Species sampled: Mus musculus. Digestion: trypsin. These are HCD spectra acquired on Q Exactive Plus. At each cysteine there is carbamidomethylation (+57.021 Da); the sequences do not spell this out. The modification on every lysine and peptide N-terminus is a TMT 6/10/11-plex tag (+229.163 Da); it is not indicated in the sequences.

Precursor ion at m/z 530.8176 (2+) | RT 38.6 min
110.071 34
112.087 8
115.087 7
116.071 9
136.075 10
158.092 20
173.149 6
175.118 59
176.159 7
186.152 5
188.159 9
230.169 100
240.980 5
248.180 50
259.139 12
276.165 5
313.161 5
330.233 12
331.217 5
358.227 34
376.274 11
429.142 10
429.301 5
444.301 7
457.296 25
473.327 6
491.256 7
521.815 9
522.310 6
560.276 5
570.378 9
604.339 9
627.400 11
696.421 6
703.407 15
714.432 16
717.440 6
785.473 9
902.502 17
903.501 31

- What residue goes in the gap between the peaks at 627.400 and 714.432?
  Gap: 87.032 | Match: serine (S) | Residue mass: 87.032

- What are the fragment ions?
  175.12 = y1 +R | 276.17 = y2 +T | 491.26 = y5 +GSA | 604.34 = y6 +L | 703.41 = y7 +V | 358.23 = b1 +Q | 457.30 = b2 +V | 570.38 = b3 +L | 627.40 = b4 +G | 714.43 = b5 +S | 785.47 = b6 +A | 158.09 = y1-17 | 259.14 = y2-17 | 696.42 = b5-18 | 330.23 = a1 | 429.30 = a2 | 521.82 = precursor-18^2+ | 112.09 = imm R-17 | 230.17 = whole tag

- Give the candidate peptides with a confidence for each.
  QVLGSATR
ID confidence: near certain
Could also be: none

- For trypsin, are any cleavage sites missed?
  No missed cleavages.

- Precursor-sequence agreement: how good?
  The computed m/z is 530.8193; the error is therefore -3.1 ppm.